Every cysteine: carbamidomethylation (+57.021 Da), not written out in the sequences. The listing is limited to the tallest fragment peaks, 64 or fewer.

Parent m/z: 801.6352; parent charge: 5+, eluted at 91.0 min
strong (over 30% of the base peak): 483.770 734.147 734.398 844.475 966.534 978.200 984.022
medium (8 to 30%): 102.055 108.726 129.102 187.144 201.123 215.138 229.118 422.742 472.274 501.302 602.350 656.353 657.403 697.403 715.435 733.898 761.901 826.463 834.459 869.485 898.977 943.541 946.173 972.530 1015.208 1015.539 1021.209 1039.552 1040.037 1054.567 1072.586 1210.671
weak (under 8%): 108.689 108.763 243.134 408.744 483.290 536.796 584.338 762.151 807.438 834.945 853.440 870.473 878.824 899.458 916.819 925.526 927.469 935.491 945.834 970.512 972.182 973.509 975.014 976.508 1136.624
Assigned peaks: y5 657.403, y7 869.485, y8 966.534, y8 2+ 483.770, y25 3+ 945.834, y26 3+ 978.200, y27 3+ 1021.209, b5 501.302, b6 602.350, b7 715.435, b8 844.475, b8 2+ 422.742, b9 943.541, b9 2+ 472.274, b10 1072.586, b10 2+ 536.796, b5-H2O 483.290, b6-H2O 584.338, b8-H2O 826.463, b9-H2O 925.526, b10-H2O 1054.567, internal TI-CO 187.144, internal EV-CO 201.123, internal TI 215.138, internal EV 229.118, internal LE 243.134, imm. E 102.055, y25 3+ 13C 946.173
Assignment: TGKTITLEVEPSDTIENVKAKIQDKEGIPPDQQRLI - 0.90
Mass error: -2.0 ppm
Bonds covered: 10 of 35
Neutral mass: 4003.140 Da
Peptide ends: one end was not made by the enzyme

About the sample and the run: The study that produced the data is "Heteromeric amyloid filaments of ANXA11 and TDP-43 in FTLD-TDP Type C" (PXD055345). In terms of species, the sample is from Homo sapiens. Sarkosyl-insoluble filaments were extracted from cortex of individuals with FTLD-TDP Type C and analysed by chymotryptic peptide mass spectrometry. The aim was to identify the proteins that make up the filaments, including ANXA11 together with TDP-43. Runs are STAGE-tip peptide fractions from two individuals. Sample conditions: material: prefrontal cortex, sarkosyl-insoluble filament extract; clinical group: FTLD-TDP type C; extract: sarkosyl-insoluble, chymotrypsin digest; fraction: 5. The digesting enzyme was chymotrypsin. MS instrument: Q Exactive Plus | fragmentation: HCD.